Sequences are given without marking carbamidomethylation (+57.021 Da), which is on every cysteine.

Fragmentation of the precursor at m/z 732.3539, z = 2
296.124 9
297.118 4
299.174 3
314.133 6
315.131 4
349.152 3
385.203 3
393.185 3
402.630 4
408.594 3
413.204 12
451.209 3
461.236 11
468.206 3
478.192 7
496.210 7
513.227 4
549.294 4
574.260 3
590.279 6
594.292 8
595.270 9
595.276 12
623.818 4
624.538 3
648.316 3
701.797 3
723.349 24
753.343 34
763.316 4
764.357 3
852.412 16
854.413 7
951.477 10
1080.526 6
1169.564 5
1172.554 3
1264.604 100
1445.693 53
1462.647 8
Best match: QAPSEVVYEGEQK
Est. probability: 0.98
Modified residues: none | Molecular formula: C63H98N16O24 | Calculated mass: 1462.6940 Da | Share of listed intensity explained: 65% | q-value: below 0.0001 | Source protein: Phosphate transport system permease protein (pstC, A0A0H3C383) | Protein's organism: Caulobacter vibrioides | Observed mass: 1462.693 Da | Residues the ladder does not order: Q1-A2, P3-S4, G10-K13
Assigned peaks: int. PSE-H2O 296.124, int. GEQ-H2O 297.118, int. PSE 314.133, int. GEQ 315.131, int. PSEV 413.204, y4+ 461.236, b5-NH3+ 496.210, b5+ 513.227, y5+ 590.279, b6-H2O+ 594.292, b6-NH3+ 595.270, precursor-H2O++ 723.349, y6+ 753.343, y7+ 852.412, y8+ 951.477, y9+ 1080.526, y11+ 1264.604

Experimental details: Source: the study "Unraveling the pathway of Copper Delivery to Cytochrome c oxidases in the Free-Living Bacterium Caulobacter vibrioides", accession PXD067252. The sample material stems from Caulobacter vibrioides NA1000. Sample conditions: strain: NA1000; material: whole cells. The enzyme used for digestion was trypsin. Instrument used: timsTOF Pro.